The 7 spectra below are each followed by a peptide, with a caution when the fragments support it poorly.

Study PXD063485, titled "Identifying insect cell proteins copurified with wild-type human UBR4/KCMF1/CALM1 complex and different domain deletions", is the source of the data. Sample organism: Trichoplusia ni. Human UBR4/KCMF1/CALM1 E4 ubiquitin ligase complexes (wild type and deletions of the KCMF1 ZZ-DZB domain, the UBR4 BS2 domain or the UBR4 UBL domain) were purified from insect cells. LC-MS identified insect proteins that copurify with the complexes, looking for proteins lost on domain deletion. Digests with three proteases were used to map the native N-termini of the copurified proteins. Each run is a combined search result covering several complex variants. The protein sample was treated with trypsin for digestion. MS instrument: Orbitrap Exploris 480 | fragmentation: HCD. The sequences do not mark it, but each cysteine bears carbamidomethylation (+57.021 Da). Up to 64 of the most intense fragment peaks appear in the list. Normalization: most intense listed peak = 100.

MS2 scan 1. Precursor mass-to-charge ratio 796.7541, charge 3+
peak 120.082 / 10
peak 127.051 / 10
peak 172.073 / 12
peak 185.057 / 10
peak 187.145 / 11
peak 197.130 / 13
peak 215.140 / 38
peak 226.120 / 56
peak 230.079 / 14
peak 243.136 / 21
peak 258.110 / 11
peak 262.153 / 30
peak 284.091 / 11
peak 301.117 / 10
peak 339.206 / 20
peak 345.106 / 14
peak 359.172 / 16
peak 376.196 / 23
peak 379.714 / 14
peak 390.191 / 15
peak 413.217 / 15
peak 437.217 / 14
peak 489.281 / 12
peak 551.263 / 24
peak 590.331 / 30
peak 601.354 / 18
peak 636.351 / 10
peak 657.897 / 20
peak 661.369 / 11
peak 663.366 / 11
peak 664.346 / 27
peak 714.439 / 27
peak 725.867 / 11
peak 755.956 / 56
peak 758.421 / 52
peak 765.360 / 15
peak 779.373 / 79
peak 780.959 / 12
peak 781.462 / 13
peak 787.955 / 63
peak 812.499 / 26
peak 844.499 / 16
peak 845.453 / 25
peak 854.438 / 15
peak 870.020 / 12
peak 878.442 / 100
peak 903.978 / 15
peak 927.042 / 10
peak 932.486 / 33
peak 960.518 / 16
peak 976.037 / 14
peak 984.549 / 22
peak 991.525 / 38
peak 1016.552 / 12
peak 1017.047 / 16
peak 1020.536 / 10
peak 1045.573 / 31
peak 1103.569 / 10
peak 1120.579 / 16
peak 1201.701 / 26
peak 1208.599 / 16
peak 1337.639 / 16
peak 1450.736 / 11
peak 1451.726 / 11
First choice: unassigned

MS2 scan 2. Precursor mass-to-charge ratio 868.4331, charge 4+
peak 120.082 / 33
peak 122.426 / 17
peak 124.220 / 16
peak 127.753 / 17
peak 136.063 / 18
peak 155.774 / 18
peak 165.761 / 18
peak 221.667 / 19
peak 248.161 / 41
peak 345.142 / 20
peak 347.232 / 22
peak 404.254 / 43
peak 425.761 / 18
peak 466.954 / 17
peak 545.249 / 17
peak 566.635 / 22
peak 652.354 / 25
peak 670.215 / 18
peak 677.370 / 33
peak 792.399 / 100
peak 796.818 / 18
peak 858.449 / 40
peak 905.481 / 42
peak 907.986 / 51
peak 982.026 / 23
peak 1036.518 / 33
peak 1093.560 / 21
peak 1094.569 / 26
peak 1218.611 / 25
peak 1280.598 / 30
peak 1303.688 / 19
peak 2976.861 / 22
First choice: unassigned

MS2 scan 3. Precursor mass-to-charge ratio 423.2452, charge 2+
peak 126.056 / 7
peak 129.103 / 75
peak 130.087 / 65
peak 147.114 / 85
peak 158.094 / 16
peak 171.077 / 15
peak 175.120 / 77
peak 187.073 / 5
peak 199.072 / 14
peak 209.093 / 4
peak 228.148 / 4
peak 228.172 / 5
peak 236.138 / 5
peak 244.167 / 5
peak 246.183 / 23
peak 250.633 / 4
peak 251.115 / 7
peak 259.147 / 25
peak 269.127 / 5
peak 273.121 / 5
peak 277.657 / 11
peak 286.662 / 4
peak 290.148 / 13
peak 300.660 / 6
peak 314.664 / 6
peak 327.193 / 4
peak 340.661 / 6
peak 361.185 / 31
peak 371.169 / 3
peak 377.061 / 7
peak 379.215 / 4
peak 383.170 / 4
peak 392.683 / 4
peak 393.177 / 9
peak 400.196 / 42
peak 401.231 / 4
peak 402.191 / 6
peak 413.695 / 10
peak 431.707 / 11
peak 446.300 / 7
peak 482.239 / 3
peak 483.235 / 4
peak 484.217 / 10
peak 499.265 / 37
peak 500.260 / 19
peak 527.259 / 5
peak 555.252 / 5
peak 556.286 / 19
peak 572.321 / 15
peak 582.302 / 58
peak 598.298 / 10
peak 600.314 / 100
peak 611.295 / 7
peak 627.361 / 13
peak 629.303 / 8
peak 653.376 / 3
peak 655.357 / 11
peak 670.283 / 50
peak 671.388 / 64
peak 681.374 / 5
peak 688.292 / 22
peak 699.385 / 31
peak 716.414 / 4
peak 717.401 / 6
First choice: ARGDVTVK
Confidence in the match: likely
Assigned peaks:
peak 126.056 / 7 = unassigned
peak 129.103 / 75 = y1-H2O
peak 130.087 / 65 = y1-NH3
peak 147.114 / 85 = y1
peak 158.094 / 16 = unassigned
peak 171.077 / 15 = unassigned
peak 175.120 / 77 = unassigned
peak 187.073 / 5 = unassigned
peak 199.072 / 14 = unassigned
peak 209.093 / 4 = unassigned
peak 228.148 / 4 = b2
peak 228.172 / 5 = y2-H2O
peak 236.138 / 5 = unassigned
peak 244.167 / 5 = unassigned
peak 246.183 / 23 = y2
peak 250.633 / 4 = unassigned
peak 251.115 / 7 = unassigned
peak 259.147 / 25 = unassigned
peak 269.127 / 5 = unassigned
peak 273.121 / 5 = unassigned
peak 277.657 / 11 = unassigned
peak 286.662 / 4 = unassigned
peak 290.148 / 13 = unassigned
peak 300.660 / 6 = b6++
peak 314.664 / 6 = unassigned
peak 327.193 / 4 = unassigned
peak 340.661 / 6 = unassigned
peak 361.185 / 31 = unassigned
peak 371.169 / 3 = unassigned
peak 377.061 / 7 = unassigned
peak 379.215 / 4 = y7-NH3++
peak 383.170 / 4 = b4-NH3
peak 392.683 / 4 = unassigned
peak 393.177 / 9 = unassigned
peak 400.196 / 42 = b4
peak 401.231 / 4 = unassigned
peak 402.191 / 6 = unassigned
peak 413.695 / 10 = unassigned
peak 431.707 / 11 = unassigned
peak 446.300 / 7 = y4
peak 482.239 / 3 = b5-NH3
peak 483.235 / 4 = unassigned
peak 484.217 / 10 = unassigned
peak 499.265 / 37 = b5
peak 500.260 / 19 = unassigned
peak 527.259 / 5 = unassigned
peak 555.252 / 5 = unassigned
peak 556.286 / 19 = unassigned
peak 572.321 / 15 = a6
peak 582.302 / 58 = b6-H2O
peak 598.298 / 10 = unassigned
peak 600.314 / 100 = b6
peak 611.295 / 7 = unassigned
peak 627.361 / 13 = unassigned
peak 629.303 / 8 = unassigned
peak 653.376 / 3 = unassigned
peak 655.357 / 11 = unassigned
peak 670.283 / 50 = unassigned
peak 671.388 / 64 = a7
peak 681.374 / 5 = b7-H2O
peak 688.292 / 22 = unassigned
peak 699.385 / 31 = b7
peak 716.414 / 4 = unassigned
peak 717.401 / 6 = unassigned

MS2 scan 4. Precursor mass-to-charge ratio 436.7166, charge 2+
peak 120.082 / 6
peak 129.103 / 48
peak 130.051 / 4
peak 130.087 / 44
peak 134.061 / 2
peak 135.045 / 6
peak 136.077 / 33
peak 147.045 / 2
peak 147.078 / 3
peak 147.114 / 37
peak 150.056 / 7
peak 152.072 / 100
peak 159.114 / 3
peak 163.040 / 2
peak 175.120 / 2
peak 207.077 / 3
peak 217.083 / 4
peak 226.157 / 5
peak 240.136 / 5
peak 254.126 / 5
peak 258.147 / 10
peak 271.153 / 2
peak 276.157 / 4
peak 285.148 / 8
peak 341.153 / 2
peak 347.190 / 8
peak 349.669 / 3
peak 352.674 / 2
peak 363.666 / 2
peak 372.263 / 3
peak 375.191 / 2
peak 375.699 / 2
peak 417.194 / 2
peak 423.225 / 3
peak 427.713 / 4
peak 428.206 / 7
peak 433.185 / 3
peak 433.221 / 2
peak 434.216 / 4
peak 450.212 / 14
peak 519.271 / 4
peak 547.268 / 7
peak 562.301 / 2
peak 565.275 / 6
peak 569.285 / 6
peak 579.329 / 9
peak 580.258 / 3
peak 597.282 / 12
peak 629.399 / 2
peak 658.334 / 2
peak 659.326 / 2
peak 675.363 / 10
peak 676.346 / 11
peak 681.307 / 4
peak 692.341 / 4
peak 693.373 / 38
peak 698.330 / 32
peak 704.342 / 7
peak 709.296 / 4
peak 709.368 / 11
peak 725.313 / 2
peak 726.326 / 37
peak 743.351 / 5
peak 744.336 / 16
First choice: no confident match

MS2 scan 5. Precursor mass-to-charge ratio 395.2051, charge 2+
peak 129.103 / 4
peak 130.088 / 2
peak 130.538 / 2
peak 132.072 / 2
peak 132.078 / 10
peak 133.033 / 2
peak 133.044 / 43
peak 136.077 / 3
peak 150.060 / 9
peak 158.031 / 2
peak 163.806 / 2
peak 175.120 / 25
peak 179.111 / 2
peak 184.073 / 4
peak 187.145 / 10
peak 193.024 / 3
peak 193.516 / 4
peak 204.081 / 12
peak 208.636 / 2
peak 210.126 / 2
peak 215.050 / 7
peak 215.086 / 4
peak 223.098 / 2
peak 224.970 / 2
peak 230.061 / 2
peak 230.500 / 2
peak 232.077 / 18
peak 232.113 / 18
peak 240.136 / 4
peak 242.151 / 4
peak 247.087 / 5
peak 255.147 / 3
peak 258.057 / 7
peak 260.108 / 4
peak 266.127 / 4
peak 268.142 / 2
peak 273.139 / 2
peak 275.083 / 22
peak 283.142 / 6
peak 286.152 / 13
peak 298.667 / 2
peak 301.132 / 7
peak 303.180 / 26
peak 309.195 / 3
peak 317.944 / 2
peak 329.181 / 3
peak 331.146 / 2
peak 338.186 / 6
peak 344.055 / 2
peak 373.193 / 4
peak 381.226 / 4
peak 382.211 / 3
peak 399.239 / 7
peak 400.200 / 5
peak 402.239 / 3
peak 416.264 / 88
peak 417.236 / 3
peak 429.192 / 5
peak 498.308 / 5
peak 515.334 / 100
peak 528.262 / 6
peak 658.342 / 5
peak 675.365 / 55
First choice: NCIVAGR
Confidence in the match: toss-up
Other possibilities: NCVIAGR (long shot)
The order of two neighbouring residues is in doubt.
Assigned peaks, taking the likeliest candidate:
peak 129.103 / 4 = unassigned
peak 130.088 / 2 = unassigned
peak 130.538 / 2 = unassigned
peak 132.072 / 2 = unassigned
peak 132.078 / 10 = unassigned
peak 133.033 / 2 = unassigned
peak 133.044 / 43 = Imm-C(cam)
peak 136.077 / 3 = unassigned
peak 150.060 / 9 = unassigned
peak 158.031 / 2 = unassigned
peak 163.806 / 2 = unassigned
peak 175.120 / 25 = y1
peak 179.111 / 2 = unassigned
peak 184.073 / 4 = unassigned
peak 187.145 / 10 = unassigned
peak 193.024 / 3 = unassigned
peak 193.516 / 4 = unassigned
peak 204.081 / 12 = unassigned
peak 208.636 / 2 = unassigned
peak 210.126 / 2 = unassigned
peak 215.050 / 7 = unassigned
peak 215.086 / 4 = unassigned
peak 223.098 / 2 = unassigned
peak 224.970 / 2 = unassigned
peak 230.061 / 2 = unassigned
peak 230.500 / 2 = unassigned
peak 232.077 / 18 = unassigned
peak 232.113 / 18 = unassigned
peak 240.136 / 4 = unassigned
peak 242.151 / 4 = unassigned
peak 247.087 / 5 = a2
peak 255.147 / 3 = unassigned
peak 258.057 / 7 = b2-NH3
peak 260.108 / 4 = unassigned
peak 266.127 / 4 = unassigned
peak 268.142 / 2 = unassigned
peak 273.139 / 2 = unassigned
peak 275.083 / 22 = b2
peak 283.142 / 6 = unassigned
peak 286.152 / 13 = y3-NH3
peak 298.667 / 2 = unassigned
peak 301.132 / 7 = unassigned
peak 303.180 / 26 = y3
peak 309.195 / 3 = unassigned
peak 317.944 / 2 = unassigned
peak 329.181 / 3 = unassigned
peak 331.146 / 2 = unassigned
peak 338.186 / 6 = y6++
peak 344.055 / 2 = unassigned
peak 373.193 / 4 = int(CIV)
peak 381.226 / 4 = unassigned
peak 382.211 / 3 = unassigned
peak 399.239 / 7 = unassigned
peak 400.200 / 5 = unassigned
peak 402.239 / 3 = unassigned
peak 416.264 / 88 = unassigned
peak 417.236 / 3 = unassigned
peak 429.192 / 5 = unassigned
peak 498.308 / 5 = y5-NH3
peak 515.334 / 100 = y5
peak 528.262 / 6 = unassigned
peak 658.342 / 5 = y6-NH3
peak 675.365 / 55 = y6

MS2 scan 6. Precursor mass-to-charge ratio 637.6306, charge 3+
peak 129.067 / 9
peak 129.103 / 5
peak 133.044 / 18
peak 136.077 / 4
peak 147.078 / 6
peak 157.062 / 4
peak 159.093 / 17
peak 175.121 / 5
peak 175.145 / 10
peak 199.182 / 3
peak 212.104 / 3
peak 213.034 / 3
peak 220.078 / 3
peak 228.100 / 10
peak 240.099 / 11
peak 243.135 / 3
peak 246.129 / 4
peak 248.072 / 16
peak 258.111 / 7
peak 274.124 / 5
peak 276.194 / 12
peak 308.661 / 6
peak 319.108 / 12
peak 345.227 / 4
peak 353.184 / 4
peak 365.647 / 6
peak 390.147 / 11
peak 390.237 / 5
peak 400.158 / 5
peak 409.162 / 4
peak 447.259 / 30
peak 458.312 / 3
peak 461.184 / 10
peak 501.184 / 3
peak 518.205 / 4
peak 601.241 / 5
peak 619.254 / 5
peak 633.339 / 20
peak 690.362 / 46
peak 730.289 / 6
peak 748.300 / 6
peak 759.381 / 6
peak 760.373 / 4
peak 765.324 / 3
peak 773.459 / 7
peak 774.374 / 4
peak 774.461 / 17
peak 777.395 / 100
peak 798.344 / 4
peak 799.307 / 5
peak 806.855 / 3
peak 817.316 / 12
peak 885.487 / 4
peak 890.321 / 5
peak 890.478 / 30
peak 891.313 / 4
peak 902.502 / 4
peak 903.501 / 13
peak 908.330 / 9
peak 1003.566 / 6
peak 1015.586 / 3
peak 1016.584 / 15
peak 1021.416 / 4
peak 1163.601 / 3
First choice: no confident match

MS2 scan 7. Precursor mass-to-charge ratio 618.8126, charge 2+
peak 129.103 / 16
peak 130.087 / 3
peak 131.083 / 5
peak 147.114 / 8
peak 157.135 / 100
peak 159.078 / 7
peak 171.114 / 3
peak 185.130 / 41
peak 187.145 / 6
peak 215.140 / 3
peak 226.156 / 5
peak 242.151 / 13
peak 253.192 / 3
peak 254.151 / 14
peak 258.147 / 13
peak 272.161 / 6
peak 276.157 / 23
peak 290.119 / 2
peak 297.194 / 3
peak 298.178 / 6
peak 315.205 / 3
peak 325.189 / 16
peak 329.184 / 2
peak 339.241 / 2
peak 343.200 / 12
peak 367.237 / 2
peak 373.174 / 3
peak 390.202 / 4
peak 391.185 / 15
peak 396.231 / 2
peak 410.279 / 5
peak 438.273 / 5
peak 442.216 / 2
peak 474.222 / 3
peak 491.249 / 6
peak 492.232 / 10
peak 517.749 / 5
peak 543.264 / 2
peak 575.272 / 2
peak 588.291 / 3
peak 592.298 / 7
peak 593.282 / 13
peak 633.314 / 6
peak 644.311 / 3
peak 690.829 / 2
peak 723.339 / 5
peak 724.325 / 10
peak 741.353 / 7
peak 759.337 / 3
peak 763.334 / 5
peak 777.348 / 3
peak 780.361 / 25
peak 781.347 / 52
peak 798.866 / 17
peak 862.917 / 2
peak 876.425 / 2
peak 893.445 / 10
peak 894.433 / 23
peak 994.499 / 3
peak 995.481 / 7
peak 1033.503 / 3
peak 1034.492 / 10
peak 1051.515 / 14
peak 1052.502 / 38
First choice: no reliable match